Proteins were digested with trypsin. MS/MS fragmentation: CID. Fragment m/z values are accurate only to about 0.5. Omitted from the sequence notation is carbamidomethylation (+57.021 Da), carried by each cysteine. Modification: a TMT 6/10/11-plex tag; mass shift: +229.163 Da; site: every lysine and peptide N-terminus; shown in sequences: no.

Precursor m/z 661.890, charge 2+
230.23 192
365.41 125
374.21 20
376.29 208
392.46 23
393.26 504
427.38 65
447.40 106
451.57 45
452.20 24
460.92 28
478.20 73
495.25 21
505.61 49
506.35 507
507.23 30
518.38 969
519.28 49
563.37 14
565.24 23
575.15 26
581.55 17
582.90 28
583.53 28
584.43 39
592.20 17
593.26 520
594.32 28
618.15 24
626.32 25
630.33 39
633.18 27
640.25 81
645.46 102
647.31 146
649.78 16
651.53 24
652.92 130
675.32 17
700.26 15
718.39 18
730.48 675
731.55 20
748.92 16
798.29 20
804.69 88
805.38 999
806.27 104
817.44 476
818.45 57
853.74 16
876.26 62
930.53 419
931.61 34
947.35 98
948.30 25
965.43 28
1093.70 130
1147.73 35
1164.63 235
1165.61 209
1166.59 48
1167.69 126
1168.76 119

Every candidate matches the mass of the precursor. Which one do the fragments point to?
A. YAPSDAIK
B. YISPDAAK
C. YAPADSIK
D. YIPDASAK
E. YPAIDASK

Candidate B.

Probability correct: 99%
Peak identities: 805.38 is b5; 518.38 is y3; 730.48 is y5; 593.26 is b3; 506.35 is b2; 393.26 is b1; 817.44 is y6; 930.53 is y7; 376.29 is y1; 652.92 is parent-H2O++; 447.40 is y2; 806.27 is b5 isotope; 478.20 is a2; 818.45 is y6 isotope; 519.28 is y3 isotope; 931.61 is y7 isotope; 507.23 is b2 isotope; 594.32 is b3 isotope; 565.24 is a3; 731.55 is y5 isotope